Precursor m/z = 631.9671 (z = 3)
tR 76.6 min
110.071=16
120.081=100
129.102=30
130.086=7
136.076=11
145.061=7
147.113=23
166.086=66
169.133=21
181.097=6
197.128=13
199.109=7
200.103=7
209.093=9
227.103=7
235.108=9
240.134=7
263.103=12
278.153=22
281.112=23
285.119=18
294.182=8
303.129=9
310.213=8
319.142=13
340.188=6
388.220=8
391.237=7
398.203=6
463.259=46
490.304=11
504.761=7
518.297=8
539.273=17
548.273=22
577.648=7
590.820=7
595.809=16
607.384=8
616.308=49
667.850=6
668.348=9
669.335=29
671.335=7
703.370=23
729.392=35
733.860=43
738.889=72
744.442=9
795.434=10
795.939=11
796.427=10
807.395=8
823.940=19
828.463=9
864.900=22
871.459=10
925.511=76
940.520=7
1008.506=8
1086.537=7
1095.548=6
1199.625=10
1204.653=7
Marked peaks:
mz,ion
166.09,y1
281.11,y2
671.34,b7
871.46,b9
1008.51,b10
504.76,b10 2+
1095.55,b11
548.27,b11 2+
669.34,b13 2+
733.86,b14 2+
807.40,b15 2+
864.90,b16 2+
263.10,y2-H2O
240.13,b2-H2O
235.11,b5-H2O 2+
539.27,b11-H2O 2+
595.81,b12-H2O 2+
110.07,imm. H
120.08,imm. F
Peptide call: KEGGDLASIHSIEEFDF
Match confidence: secure, 99%
Could also be: nothing close
Chemical formula: C84H124N20O30
Monoisotopic mass: 1892.8792 Da
Mass error: +0.1 ppm
Matched intensity: 38%
Bonds covered: 8 of 16
Organism: Rattus norvegicus
Observed mass: 1892.879 Da

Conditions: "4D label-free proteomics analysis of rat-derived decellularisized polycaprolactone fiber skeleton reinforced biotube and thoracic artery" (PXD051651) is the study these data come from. The sample derives from Rattus norvegicus. Sample details: material: decellularized polycaprolactone fiber reinforced biotube. Digestion protease: trypsin. Precursors were fragmented using HCD; instrument: Orbitrap Fusion.